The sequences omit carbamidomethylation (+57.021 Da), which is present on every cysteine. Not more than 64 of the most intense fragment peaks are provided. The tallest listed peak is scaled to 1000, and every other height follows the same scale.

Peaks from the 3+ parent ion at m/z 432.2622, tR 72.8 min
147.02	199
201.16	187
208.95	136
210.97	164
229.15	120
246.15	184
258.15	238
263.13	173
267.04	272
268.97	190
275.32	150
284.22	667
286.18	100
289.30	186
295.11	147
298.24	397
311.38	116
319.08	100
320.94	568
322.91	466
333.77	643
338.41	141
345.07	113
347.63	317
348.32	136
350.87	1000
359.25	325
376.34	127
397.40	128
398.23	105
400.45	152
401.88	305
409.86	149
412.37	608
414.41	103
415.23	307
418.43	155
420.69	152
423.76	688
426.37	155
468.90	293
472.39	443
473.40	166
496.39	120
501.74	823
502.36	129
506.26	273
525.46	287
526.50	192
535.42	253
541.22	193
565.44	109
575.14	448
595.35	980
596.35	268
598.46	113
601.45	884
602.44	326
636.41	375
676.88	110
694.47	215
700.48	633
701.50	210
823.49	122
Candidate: SLHSAVVEIIVK
Confidence: high, 99%
Also possible: n/a
Elemental formula: C59H103N15O17
Theoretical neutral mass: 1293.7656 Da
Mass error: -0.7 ppm
Matched intensity: 49%
Cleavages seen: 8 of 11
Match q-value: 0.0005
Protein match: Iron-sulfur cluster assembly protein SufB (sufB, O32162)
Species: Bacillus subtilis
Precursor neutral mass: 1293.765 Da
Specificity: one end was not made by the enzyme
Peak annotations:
m/z 350.87: y6++
m/z 595.35: b6
m/z 601.45: y5
m/z 700.48: y6
m/z 412.37: b8++
m/z 575.14: b11++
m/z 472.39: y4
m/z 298.24: b6++
m/z 602.44: y5 iso1
m/z 359.25: y3
m/z 347.63: b7++
m/z 468.90: b9++
m/z 525.46: b10++
m/z 596.35: b6 iso1
m/z 694.47: b7
m/z 701.50: y6 iso1
m/z 147.02: y1
m/z 201.16: b2
m/z 289.30: b6-H2O++
m/z 246.15: y2
m/z 473.40: y4 iso1
m/z 426.37: p-H2O+++
m/z 400.45: y7++
m/z 823.49: b8
m/z 229.15: y2-NH3

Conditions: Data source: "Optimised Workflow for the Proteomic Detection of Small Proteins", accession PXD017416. Sample species: Bacillus subtilis subsp. subtilis str. 168. Experimental condition: strain: 168 trp+; material: cells; extract: trypsin digest; method: LTQ Orbitrap Elite, CID. Digestion of the proteins employed trypsin. These are CID spectra. Fragments were measured at unit resolution, so match them within 0.5 m/z.